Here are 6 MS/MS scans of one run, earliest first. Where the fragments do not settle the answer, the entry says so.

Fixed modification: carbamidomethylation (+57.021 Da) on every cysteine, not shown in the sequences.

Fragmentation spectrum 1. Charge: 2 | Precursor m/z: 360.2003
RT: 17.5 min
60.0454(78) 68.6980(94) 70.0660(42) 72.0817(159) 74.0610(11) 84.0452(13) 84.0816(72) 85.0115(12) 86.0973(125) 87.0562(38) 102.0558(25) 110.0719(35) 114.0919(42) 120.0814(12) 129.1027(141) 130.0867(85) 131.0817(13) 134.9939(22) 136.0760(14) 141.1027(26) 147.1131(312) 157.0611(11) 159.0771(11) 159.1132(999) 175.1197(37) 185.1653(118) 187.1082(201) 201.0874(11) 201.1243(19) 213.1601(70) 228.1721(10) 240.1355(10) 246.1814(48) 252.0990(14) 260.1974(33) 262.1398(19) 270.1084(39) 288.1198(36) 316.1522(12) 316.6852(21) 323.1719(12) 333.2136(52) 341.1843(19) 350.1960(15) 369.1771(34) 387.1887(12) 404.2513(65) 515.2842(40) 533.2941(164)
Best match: SVQ[+0.9840]ASVK
Est. probability: 99%
Modifications: deamidation on Q3; Taxon: Mus musculus; Order taken from the database: none
Fragment ions: 147.1131 [y1], 246.1814 [y2], 333.2136 [y3], 404.2513 [y4], 533.2941 [y5], 316.6852 [y6++], 187.1082 [b2], 316.1522 [b3], 387.1887 [b4], 129.1027 [y1-H2O], 130.0867 [y1-NH3], 228.1721 [y2-H2O], 515.2842 [y5-H2O], 369.1771 [b4-H2O], 60.0454 [a1], 159.1132 [a2], 131.0817 [AS-CO internal], 159.0771 [AS internal], 201.0874 [Q[+0.9840]A internal], 270.1084 [Q[+0.9840]AS-H2O internal], 288.1198 [Q[+0.9840]AS internal], 72.0817 [imm V], 84.0816 [imm K-NH3]

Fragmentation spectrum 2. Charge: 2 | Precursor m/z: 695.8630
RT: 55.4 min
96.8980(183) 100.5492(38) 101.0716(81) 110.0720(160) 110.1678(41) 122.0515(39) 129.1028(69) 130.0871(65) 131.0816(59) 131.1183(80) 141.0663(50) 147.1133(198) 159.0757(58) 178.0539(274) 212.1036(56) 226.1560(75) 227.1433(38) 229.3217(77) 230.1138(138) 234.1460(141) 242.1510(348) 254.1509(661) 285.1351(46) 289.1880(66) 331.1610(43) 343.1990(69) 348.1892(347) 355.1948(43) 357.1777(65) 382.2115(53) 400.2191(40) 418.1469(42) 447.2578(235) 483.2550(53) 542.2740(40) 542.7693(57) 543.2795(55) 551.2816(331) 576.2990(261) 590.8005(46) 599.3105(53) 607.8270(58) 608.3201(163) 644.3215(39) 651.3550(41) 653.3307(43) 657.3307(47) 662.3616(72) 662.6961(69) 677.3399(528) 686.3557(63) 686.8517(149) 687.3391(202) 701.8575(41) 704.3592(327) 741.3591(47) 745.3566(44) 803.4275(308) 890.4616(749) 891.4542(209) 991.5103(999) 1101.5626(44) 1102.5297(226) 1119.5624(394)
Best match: GTIQTSVQEVNSK
Est. probability: 99%
Modifications: none; Taxon: Mus musculus; Order taken from the database: G1-T2
Fragment ions: 147.1133 [y1], 234.1460 [y2], 348.1892 [y3], 447.2578 [y4], 576.2990 [y5], 704.3592 [y6], 803.4275 [y7], 890.4616 [y8], 991.5103 [y9], 1119.5624 [y10], 159.0757 [b2], 400.2191 [b4], 129.1028 [y1-H2O], 130.0871 [y1-NH3], 331.1610 [y3-NH3], 686.3557 [y6-H2O], 1101.5626 [y10-H2O], 1102.5297 [y10-NH3], 551.2816 [y10-H2O++], 607.8270 [y11-H2O++], 608.3201 [y11-NH3++], 141.0663 [b2-H2O], 254.1509 [b3-H2O], 382.2115 [b4-H2O], 483.2550 [b5-H2O], 131.0816 [a2], 686.8517 [precursor-H2O++], 212.1036 [QT-H2O internal], 230.1138 [QT internal], 242.1510 [IQ internal], 343.1990 [TIQ internal], 357.1777 [VQE internal], 101.0716 [imm Q]

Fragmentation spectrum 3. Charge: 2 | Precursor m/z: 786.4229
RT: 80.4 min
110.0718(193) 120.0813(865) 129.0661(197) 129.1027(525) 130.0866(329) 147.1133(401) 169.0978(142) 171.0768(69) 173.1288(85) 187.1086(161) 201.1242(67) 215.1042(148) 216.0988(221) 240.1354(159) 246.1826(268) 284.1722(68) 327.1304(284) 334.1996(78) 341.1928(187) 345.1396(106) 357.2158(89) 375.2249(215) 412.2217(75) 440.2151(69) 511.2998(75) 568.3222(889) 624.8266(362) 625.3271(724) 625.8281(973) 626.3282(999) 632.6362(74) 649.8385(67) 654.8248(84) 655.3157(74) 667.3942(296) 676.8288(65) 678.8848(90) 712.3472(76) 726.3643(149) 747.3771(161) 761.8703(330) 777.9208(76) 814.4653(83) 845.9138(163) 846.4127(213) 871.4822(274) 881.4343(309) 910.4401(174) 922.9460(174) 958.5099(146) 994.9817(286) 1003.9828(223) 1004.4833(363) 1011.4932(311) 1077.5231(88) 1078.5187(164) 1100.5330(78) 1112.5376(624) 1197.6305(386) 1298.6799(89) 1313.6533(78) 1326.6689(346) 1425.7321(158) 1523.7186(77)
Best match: SQQ[+0.9840]EILRQVNEVK
Est. probability: 25%
Other possibilities: SQQEILRQVN[+0.9840]EVK (confidence 20%)
The doubt is over which residue is modified.
Fragment ions under the best match: 147.1133 [y1], 246.1826 [y2], 375.2249 [y3], 678.8848 [y11++], 216.0988 [b2], 345.1396 [b3], 1197.6305 [b10], 1326.6689 [b11], 1425.7321 [b12], 129.1027 [y1-H2O], 130.0866 [y1-NH3], 357.2158 [y3-H2O], 327.1304 [b3-H2O], 654.8248 [b11-H2O++], 1298.6799 [a11], 777.9208 [precursor-NH3++]

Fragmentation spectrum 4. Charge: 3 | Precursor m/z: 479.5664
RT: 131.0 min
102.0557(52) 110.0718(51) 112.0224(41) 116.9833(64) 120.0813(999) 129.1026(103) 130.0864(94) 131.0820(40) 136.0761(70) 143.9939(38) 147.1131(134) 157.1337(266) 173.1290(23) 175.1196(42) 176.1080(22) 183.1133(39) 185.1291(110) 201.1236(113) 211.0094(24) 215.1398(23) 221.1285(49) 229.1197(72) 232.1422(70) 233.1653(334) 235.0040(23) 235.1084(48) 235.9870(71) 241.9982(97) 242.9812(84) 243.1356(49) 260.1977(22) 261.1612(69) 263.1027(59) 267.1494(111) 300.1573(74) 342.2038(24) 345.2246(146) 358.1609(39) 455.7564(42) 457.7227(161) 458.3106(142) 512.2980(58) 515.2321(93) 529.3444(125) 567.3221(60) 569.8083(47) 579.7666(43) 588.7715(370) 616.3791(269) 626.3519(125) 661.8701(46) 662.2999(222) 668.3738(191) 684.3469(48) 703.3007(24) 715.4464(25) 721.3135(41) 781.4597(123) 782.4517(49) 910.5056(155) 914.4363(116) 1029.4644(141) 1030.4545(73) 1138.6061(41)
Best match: LFFDTERYW[+31.9898]K
Est. probability: 85%
Modifications: dioxidation on W9; Taxon: Mus musculus; Order taken from the database: T5-E6, R7-W9
Fragment ions: 147.1131 [y1], 684.3469 [y4], 914.4363 [y6], 457.7227 [y6++], 1029.4644 [y7], 515.2321 [y7++], 588.7715 [y8++], 662.2999 [y9++], 261.1612 [b2], 129.1026 [y1-H2O], 130.0864 [y1-NH3], 579.7666 [y8-H2O++], 233.1653 [a2], 235.1084 [FD-CO internal], 263.1027 [FD internal], 102.0557 [imm E], 120.0813 [imm F], 136.0761 [imm Y]

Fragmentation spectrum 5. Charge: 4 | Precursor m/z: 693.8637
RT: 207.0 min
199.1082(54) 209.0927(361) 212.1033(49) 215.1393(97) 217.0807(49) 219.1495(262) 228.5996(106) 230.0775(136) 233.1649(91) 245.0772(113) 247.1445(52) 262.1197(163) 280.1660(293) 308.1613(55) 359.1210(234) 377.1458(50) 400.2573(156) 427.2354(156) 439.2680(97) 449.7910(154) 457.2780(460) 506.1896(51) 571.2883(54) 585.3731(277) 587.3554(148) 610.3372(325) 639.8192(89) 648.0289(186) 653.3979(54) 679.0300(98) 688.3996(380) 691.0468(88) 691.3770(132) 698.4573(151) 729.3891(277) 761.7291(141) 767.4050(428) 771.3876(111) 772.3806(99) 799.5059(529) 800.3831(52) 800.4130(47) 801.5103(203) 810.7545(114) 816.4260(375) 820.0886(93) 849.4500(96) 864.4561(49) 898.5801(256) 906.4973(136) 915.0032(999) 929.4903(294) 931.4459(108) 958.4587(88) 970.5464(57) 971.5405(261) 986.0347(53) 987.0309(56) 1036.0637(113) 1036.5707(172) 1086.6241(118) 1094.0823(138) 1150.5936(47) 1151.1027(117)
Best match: EPVFNDELPARILCGM[+31.9898]VTIKPNVK
Est. probability: 70%
Fragment ions: 457.2780 [y4], 585.3731 [y5], 698.4573 [y6], 799.5059 [y7], 400.2573 [y7++], 898.5801 [y8], 449.7910 [y8++], 639.8192 [y11++], 915.0032 [y16++], 610.3372 [y16+++], 971.5405 [y17++], 648.0289 [y17+++], 1036.0637 [y18++], 691.0468 [y18+++], 729.3891 [y19+++], 1150.5936 [y20++], 767.4050 [y20+++], 816.4260 [y21+++], 849.4500 [y22+++], 906.4973 [y16-NH3++], 209.0927 [b2-H2O], 308.1613 [b3-H2O], 199.1082 [a2], 212.1033 [PN internal], 215.1393 [TI internal], 217.0807 [DE-CO internal], 219.1495 [VF-CO internal], 230.0775 [ND internal], 245.0772 [DE internal], 247.1445 [VF internal], 377.1458 [FND internal], 691.3770 [y18+++ 13C], 1036.5707 [y18++ 13C], 1151.1027 [y20++ 13C]

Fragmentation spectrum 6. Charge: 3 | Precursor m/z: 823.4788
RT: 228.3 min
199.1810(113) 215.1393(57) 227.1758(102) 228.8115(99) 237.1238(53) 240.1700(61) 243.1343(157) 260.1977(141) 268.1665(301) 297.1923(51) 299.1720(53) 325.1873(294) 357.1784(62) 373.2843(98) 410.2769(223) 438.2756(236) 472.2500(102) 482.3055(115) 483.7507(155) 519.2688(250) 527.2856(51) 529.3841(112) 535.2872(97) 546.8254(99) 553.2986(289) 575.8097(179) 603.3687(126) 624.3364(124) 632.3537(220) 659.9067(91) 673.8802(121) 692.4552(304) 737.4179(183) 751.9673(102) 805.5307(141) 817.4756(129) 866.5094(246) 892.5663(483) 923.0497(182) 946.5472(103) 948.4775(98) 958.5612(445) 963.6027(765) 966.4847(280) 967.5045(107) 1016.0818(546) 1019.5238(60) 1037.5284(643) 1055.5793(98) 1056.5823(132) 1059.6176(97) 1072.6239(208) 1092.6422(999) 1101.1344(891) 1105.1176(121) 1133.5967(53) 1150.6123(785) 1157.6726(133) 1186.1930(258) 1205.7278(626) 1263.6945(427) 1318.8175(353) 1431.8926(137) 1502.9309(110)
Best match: PGIGLDAINDALLLEASIYRLLK
Est. probability: 99%
Modifications: none; Taxon: Mus musculus; Order taken from the database: N9-D10, L22-K23
Fragment ions: 260.1977 [y2], 373.2843 [y3], 529.3841 [y4], 692.4552 [y5], 805.5307 [y6], 892.5663 [y7], 963.6027 [y8], 482.3055 [y8++], 1092.6422 [y9], 546.8254 [y9++], 1205.7278 [y10], 603.3687 [y10++], 1318.8175 [y11], 659.9067 [y11++], 1431.8926 [y12], 1502.9309 [y13], 751.9673 [y13++], 866.5094 [y15++], 923.0497 [y16++], 958.5612 [y17++], 1016.0818 [y18++], 1072.6239 [y19++], 1101.1344 [y20++], 1157.6726 [y21++], 1186.1930 [y22++], 268.1665 [b3], 325.1873 [b4], 438.2756 [b5], 553.2986 [b6], 624.3364 [b7], 737.4179 [b8], 966.4847 [b10], 1037.5284 [b11], 1150.6123 [b12], 1263.6945 [b13], 1105.1176 [b21++], 535.2872 [b6-H2O], 948.4775 [b10-H2O], 1019.5238 [b11-H2O], 1133.5967 [b12-NH3], 240.1700 [a3], 297.1923 [a4], 410.2769 [a5], 817.4756 [precursor-H2O+++], 199.1810 [LL-CO internal], 215.1393 [LE-CO internal], 227.1758 [LL internal], 243.1343 [LE internal], 299.1720 [AIN internal], 357.1784 [GLDA internal]

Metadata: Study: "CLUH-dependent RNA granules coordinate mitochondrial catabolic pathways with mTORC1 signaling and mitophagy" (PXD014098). Sample source (organism): Mus musculus. Conditions of this sample: material: primary hepatocytes; genotype: liver-specific Cluh knockout. Protease for the digest: trypsin. Mass spectrometer Q Exactive, fragmentation HCD.